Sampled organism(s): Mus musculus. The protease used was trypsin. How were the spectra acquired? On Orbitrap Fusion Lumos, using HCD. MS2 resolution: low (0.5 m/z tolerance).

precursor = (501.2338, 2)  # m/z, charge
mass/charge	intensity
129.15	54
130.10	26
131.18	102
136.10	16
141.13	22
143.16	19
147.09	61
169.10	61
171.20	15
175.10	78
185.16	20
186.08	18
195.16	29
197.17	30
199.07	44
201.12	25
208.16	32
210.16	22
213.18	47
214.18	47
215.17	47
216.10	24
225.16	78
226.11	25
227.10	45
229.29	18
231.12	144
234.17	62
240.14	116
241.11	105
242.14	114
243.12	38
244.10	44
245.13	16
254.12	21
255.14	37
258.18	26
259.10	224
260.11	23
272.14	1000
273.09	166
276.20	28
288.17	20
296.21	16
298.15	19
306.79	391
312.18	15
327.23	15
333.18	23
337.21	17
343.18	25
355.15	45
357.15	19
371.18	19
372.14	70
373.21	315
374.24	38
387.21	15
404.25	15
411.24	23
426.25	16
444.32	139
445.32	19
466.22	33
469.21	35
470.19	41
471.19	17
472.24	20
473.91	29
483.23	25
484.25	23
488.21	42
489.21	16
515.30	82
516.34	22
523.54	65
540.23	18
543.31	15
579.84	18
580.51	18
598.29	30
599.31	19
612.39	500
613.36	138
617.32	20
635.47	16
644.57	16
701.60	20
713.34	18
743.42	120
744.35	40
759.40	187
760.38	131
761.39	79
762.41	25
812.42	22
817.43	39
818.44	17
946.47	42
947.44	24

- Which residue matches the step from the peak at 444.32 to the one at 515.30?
  The spacing comes out at 70.98. That corresponds to alanine (A), residue mass 71.04.

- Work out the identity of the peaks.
  y1 = 147.09; y2 = 276.20; y3 = 373.21; y4 = 444.32; y5 = 515.30; y6 = 612.39; y6(2+) = 306.79; y7 = 743.42; b2 = 259.10; y1-H2O = 129.15; b3-H2O = 372.14; b4-H2O = 469.21; a2 = 231.12; y3 isotope = 374.24; y4 isotope = 445.32; y5 isotope = 516.34; y6 isotope = 613.36; y7 isotope = 744.35

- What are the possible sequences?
  EEMPAAPEK - confident, 99%

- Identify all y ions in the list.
  y1, y2, y3, y4, y5, y6 and y7.

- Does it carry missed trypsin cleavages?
  Zero.

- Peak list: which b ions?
  b2.